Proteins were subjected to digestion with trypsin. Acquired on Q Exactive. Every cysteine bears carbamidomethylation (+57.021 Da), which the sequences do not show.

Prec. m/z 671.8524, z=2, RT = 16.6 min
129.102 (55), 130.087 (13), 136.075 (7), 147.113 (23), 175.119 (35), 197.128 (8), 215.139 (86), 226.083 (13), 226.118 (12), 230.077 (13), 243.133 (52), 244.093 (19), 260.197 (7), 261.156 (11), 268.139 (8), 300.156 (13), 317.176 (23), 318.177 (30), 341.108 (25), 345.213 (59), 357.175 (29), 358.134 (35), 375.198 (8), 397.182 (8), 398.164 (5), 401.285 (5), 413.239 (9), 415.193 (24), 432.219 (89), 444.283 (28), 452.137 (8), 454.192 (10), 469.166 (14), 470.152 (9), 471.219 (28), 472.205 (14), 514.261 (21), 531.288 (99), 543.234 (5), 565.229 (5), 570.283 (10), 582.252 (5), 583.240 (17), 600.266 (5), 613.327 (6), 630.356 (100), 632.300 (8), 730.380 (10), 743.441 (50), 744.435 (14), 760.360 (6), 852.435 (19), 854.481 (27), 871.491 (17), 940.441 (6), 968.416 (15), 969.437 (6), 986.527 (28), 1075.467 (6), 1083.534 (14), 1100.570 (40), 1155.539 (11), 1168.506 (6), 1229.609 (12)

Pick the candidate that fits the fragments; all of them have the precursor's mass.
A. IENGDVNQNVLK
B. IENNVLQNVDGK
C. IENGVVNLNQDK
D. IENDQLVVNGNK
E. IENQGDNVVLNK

The answer is D. Matched b and y ions by option: 7 for A, 8 for B, 6 for C, 15 for D and 7 for E.

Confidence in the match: almost certain, 99%
Peak annotations: y1-H2O (129.102), y1-NH3 (130.087), y1 (147.113), a2 (215.139), EN-H2O internal (226.083), ND internal (230.077), b2 (243.133), EN internal (244.093), y2 (261.156), y3 (318.177), b3 (357.175), NDQ internal (358.134), y4-NH3 (415.193), y4 (432.219), b4-H2O (454.192), NDQL internal (471.219), b4 (472.205), y5-NH3 (514.261), y5 (531.288), b5-H2O (582.252), b5-NH3 (583.240), b5 (600.266), y6-NH3 (613.327), y6 (630.356), y7 (743.441), y8 (871.491), y9 (986.527), y10-NH3 (1083.534), y10 (1100.570), y11 (1229.609)